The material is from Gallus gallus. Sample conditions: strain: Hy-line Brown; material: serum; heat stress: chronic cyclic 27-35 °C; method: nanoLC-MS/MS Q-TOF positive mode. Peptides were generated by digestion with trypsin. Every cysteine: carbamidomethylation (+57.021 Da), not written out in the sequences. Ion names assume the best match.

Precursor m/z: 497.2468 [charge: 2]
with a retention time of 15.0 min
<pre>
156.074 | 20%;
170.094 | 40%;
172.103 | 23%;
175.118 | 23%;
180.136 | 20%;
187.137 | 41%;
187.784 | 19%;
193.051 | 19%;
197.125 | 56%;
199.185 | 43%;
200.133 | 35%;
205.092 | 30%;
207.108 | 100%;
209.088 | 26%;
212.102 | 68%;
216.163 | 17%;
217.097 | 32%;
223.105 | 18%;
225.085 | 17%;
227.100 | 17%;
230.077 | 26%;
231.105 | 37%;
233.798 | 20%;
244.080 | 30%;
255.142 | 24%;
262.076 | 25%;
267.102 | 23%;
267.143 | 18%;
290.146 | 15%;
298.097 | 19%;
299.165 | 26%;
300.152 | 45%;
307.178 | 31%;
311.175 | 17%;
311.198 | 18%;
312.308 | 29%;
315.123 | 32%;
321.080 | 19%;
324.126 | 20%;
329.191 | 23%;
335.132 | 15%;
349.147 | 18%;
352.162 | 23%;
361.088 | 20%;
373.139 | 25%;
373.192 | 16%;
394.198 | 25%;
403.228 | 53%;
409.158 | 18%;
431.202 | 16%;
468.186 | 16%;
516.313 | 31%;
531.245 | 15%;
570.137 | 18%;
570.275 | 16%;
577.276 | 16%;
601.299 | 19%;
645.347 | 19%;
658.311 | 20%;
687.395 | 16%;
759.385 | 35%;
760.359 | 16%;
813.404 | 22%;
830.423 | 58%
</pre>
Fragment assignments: y1 at 175.118, y2 at 290.146, y3 at 403.228, y4 at 516.313, y5 at 645.347, y6 at 759.385, y7 at 830.423, b3 at 349.147, y7-NH3 at 813.404, b2-H2O at 217.097, a2 at 207.108, int ANE at 315.123
Best candidate: YANELLDR (prob. 0.99)
Chemical formula: C43H68N12O15
Precursor mass error: -13.7 ppm
Share of listed intensity explained: 26%
Cleavages seen: 7 of 7
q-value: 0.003
Order not shown by the fragments: none